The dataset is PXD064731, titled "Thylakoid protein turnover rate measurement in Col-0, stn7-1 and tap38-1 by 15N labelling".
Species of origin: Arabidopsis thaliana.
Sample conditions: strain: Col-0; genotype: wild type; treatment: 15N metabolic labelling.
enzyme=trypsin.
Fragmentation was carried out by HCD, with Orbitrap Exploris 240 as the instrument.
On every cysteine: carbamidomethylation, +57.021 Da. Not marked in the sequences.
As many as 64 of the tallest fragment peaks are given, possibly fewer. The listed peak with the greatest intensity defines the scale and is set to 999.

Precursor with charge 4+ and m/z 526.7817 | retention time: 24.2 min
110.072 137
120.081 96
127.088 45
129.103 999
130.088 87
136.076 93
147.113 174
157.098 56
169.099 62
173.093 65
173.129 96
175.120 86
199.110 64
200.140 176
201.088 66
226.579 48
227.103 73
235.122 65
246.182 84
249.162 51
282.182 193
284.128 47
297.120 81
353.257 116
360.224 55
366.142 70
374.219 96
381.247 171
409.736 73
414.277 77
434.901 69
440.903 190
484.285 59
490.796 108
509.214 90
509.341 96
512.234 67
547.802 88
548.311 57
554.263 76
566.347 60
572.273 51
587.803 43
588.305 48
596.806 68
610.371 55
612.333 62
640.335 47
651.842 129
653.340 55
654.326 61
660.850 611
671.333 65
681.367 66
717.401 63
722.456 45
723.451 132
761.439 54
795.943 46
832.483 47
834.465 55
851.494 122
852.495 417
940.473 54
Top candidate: EGQSIGVIPEGIDKN[Deamidated]GKPHK [90%]
Modified residues: deamidation on N15; Elemental formula: C91H150N26O31; Theoretical neutral mass: 2103.0960 Da; Precursor error: +0.8 ppm; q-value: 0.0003; Observed mass: 2103.098 Da
Fragment matches:
- 147.113: y1+
- 566.347: y5+
- 681.367: y6+
- 547.802: y10++
- 612.333: y11++
- 660.850: y12++
- 440.903: y12+++
- 717.401: y13++
- 572.273: b6+
- 671.333: b7+
- 653.340: b19+++
- 129.103: y1-H2O+
- 130.088: y1-NH3+
- 651.842: y12-H2O++
- 297.120: b3-H2O+
- 554.263: b6-H2O+
- 512.234: int PEGID
- 640.335: int PEGIDK
- 110.072: imm. H